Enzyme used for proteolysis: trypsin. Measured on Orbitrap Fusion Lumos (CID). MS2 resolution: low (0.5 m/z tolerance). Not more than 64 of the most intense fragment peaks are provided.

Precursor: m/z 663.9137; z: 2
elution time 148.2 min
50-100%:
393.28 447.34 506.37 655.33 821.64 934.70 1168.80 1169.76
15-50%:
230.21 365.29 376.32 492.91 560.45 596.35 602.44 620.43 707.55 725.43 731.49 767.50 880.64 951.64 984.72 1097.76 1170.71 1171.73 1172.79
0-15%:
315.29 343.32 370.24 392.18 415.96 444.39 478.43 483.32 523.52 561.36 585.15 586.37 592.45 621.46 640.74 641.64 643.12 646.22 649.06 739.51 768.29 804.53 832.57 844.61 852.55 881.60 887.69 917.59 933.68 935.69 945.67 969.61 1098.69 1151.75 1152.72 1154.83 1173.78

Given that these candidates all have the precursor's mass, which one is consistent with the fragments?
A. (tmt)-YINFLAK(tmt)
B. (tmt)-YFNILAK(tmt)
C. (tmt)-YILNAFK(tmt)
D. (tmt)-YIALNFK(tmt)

Best fit: A

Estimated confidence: firm
Peak identities:
- 821.64: y5+
- 934.70: y6+
- 393.28: b1+
- 655.33: precursor-H2O++
- 447.34: y2+
- 506.37: b2+
- 880.64: b5+
- 620.43: b3+
- 767.50: b4+
- 560.45: y3+
- 951.64: b6+
- 376.32: y1+
- 707.55: y4+
- 602.44: b3-H2O+
- 365.29: a1+
- 478.43: a2+
- 739.51: a4+
- 804.53: y5-NH3+
- 852.55: a5+
- 621.46: b3+ isotope
- 935.69: y6+ isotope
- 592.45: a3+
- 881.60: b5+ isotope
- 917.59: y6-NH3+
- 933.68: b6-H2O+
- 561.36: y3+ isotope